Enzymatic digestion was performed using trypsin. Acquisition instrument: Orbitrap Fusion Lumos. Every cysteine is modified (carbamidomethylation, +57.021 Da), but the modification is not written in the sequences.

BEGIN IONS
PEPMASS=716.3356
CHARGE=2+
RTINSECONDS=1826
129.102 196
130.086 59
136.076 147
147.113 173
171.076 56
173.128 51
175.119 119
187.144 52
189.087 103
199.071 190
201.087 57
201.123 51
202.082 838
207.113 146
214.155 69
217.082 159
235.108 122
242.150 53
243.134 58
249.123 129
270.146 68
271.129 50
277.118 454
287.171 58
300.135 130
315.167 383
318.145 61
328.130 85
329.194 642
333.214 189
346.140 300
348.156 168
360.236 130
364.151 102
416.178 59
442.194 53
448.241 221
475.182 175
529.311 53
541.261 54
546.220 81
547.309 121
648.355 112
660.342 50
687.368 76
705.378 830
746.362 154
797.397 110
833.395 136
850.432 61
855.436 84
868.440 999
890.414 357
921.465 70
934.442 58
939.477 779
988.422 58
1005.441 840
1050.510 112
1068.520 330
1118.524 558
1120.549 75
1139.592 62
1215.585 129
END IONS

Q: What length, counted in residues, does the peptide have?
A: The peptide is 13 residues long.

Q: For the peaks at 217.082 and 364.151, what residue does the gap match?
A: That is a gap of 147.069, so it matches phenylalanine (F) (residue mass 147.068).

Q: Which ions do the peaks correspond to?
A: y1 +K 147.113, y3 +SV 333.214, y4 +D 448.241, y5 +V 547.309, y6 +T 648.355, y7 +G 705.378, y8 +Y 868.440, y9 +A 939.477, y10 +E 1068.520, y11 +F 1215.585, b2 +ES 217.082, b3 +F 364.151, y1-18 129.102, y1-17 130.086, y7-18 687.368, y8-18 850.432, y9-18 921.465, y10-18 1050.510, b2-18 199.071, b3-18 346.140, b4-18 475.182, b5-18 546.220, a2 189.087, int(TV-28) 173.128, int(EA) 201.087, int(TV) 201.123, int(SF-28) 207.113, int(SF) 235.108, int(FE-28) 249.123, int(FE) 277.118, int(FEA) 348.156, imm Y 136.076

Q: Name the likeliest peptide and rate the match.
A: ESFEAYGTVDSVK
Confidence: secure, 99%
Runners-up: -

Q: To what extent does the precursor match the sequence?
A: Error +0.1 ppm vs. calculated m/z 716.3355.

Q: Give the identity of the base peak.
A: The signal at m/z 868.440 is annotated y8: the last 8 residues (YGTVDSVK), charge 1+.

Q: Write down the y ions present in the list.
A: y1, y3, y4, y5, y6, y7, y8, y9, y10 and y11.

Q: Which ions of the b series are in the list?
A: b2 and b3.